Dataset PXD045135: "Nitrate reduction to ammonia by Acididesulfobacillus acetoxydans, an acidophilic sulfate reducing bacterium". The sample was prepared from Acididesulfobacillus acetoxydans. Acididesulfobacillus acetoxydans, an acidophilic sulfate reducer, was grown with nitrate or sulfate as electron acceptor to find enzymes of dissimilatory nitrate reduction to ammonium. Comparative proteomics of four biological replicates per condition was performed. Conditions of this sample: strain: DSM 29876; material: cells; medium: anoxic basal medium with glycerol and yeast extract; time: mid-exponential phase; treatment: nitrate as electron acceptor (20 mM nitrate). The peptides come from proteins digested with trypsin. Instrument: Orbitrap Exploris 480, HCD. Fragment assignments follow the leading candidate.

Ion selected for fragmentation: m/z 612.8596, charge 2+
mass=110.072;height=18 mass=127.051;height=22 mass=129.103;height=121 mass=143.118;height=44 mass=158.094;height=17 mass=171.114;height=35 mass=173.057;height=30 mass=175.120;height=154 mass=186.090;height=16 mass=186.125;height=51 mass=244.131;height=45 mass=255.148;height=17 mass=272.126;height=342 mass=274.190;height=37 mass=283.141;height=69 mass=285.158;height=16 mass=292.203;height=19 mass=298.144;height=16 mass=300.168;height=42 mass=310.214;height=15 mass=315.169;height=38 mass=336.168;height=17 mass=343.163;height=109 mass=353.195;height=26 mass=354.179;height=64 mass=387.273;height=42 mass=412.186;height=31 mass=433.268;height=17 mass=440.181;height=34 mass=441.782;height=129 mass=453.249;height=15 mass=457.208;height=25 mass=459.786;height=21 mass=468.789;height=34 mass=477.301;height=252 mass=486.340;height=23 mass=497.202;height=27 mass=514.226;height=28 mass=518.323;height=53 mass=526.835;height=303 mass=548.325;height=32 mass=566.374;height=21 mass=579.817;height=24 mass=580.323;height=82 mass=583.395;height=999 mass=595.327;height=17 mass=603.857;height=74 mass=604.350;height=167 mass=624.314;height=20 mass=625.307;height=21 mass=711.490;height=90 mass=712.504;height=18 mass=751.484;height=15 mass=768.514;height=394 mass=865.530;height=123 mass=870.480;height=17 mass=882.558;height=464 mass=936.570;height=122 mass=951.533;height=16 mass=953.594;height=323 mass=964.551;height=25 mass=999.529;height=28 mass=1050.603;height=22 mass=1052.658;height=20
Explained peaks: internal VA-CO (143.118) | y1-NH3+ (158.094) | internal VA (171.114) | b2+ (173.057) | y1+ (175.120) | internal AN (186.090) | internal GK (186.125) | a3+ (244.131) | b3+ (272.126) | y2+ (274.190) | internal VAN (285.158) | internal NGK (300.168) | internal PVL (310.214) | a4+ (315.169) | b4+ (343.163) | y3+ (387.273) | y8-NH3++ (433.268) | b5-NH3+ (440.181) | y8++ (441.782) | b5+ (457.208) | y9-NH3++ (468.789) | y9++ (477.301) | y4+ (486.340) | b6-NH3+ (497.202) | b6+ (514.226) | y10-NH3++ (518.323) | y10++ (526.835) | y5-NH3+ (566.374) | y5+ (583.395) | prec-H2O++ (603.857) | prec-NH3++ (604.350) | b7-H2O+ (624.314) | y6+ (711.490) | y7-NH3+ (751.484) | y7+ (768.514) | y8-NH3+ (865.530) | y8+ (882.558) | y9-NH3+ (936.570) | b10+ (951.533) | y9+ (953.594) | b11+ (1050.603) | y10+ (1052.658)
Ranking:
1. GDVANGKPVLVR [99%]
Molecular formula: C53H93N17O16; Calculated mass: 1223.6986 Da; Explained intensity: 87%; Cleavages seen: 10 of 11; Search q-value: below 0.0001; Protein: Riboflavin biosynthesis protein RibBA (ribBA, A0A8S0WGE8); Residues: 240-251; Taxon: Acididesulfobacillus acetoxydans; Observed mass: 1223.705 Da; Stretches of unproven order: G1-D2